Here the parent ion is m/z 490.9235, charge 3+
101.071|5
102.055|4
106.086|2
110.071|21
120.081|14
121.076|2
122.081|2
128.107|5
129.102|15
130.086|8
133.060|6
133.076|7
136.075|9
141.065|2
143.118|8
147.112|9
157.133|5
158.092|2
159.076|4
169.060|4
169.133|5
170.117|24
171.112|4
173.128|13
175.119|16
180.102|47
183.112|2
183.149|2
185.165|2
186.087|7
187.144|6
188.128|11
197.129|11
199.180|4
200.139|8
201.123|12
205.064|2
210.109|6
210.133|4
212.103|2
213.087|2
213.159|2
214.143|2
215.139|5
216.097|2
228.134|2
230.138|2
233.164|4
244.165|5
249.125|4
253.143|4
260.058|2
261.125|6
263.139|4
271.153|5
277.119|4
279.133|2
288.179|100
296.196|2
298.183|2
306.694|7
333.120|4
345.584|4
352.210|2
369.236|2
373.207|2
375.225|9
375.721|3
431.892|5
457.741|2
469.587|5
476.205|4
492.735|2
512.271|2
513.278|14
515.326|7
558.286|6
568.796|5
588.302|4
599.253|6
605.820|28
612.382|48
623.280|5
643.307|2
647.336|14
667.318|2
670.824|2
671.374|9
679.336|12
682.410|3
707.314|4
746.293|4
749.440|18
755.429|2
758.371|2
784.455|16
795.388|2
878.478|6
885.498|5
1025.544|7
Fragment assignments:
175.119 y1 +R
515.326 y4 +NII
612.382 y5 +P
306.694 y5^2
749.440 y6 +H
375.225 y6^2
878.478 y7 +E
1025.544 y8 +F
513.278 y8^2
605.820 y10^2 +GQ
679.336 y11^2 +M(+15.99)
261.125 b2 +IM(+15.99)
158.092 y1-NH3
298.183 y5-NH3^2
568.796 y9-NH3^2
647.336 y11-CH4SO^2
670.824 y11-NH3^2
197.129 b2-CH4SO
469.587 precursor-CH4SO^3
333.120 int(M(+15.99)GQ)
101.071 Imm-Q
102.055 Imm-E
110.071 Imm-H
120.081 Imm-F
Best match: IM(+15.99)GQFEHPNIIR [99%]
Mods: oxidation on M2; Precursor mass error: +2.5 ppm; Source protein: Ephrin type-B receptor 4 (EPHB4, P54760); Organism: Homo sapiens; Order not fixed by the main ion series: G3-Q4, N9-I11

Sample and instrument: The origin of the sample is Homo sapiens. Conditions of this sample: extract: multidrug inhibitor bead kinase enrichment; method: 2 m monolithic silica-C18 column, Q Exactive. Fragmentation type: HCD.